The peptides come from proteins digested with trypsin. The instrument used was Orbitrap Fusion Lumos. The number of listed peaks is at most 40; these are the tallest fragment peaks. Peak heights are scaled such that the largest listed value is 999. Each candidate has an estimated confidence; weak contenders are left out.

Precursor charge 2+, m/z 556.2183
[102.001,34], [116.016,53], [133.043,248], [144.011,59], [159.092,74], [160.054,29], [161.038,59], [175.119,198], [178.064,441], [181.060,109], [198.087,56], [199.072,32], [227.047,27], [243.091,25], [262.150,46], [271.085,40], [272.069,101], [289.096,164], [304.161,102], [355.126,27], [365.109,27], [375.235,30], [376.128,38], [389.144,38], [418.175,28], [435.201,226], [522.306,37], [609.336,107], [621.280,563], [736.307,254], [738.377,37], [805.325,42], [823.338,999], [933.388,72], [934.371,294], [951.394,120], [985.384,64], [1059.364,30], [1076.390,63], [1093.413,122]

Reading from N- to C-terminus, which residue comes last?
Arginine, i.e. R.

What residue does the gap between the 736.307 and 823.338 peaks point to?
The separation is 87.031, consistent with serine (S) at residue mass 87.032.

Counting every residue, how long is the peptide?
8 residues in total.

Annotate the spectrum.
175.119 y(1) +R
304.161 y(2) +E
435.201 y(3) +M
621.280 y(4) +W
736.307 y(5) +D
823.338 y(6) +S
951.394 y(7) +Q
289.096 b(2) +C[Carbamidomethyl]Q
376.128 b(3) +S
418.175 y(3)-NH3
805.325 y(6)-H2O
933.388 y(7)-H2O
934.371 y(7)-NH3
271.085 b(2)-H2O
272.069 b(2)-NH3
133.043 a(1)
389.144 int. SDW
159.092 imm(W)

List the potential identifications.
C[Carbamidomethyl]QSDWMER - 0.99